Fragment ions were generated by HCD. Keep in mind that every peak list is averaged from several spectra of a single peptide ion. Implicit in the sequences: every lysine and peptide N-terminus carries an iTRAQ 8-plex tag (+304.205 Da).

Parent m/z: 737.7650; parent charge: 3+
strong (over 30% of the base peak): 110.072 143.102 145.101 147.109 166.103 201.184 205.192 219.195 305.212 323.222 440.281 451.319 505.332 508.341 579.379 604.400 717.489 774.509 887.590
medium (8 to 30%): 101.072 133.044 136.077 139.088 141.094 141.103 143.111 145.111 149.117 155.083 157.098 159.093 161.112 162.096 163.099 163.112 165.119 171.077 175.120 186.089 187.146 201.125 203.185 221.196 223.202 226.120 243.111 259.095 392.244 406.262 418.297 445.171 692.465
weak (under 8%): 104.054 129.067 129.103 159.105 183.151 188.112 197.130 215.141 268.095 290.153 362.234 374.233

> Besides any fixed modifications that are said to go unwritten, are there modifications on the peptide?
No, there is none to report.

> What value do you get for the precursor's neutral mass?
The m/z less the proton mass (1.00728), all multiplied by 3, is 2210.273 Da.

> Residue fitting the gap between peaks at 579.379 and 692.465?
The observed gap, 113.086, agrees with the residue mass of leucine or isoleucine (L/I), 113.084.

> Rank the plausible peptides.
* SLVLGISGGQDSTLAGK (almost certain, 99%)

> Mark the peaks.
y1 = 451.32; y2 = 508.34; y3 = 579.38; y4 = 692.47; b1 = 392.24; b2 = 505.33; b3 = 604.40; b4 = 717.49; b5 = 774.51; b6 = 887.59; internal-GGQ = 243.11; imm(Q) = 101.07; intact tag = 305.21

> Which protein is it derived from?
NH(3)-dependent NAD(+) synthetase (nadE, P18843), residues 42 to 58.

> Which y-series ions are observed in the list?
y1, y2, y3 and y4.

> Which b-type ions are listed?
b1, b2, b3, b4, b5 and b6.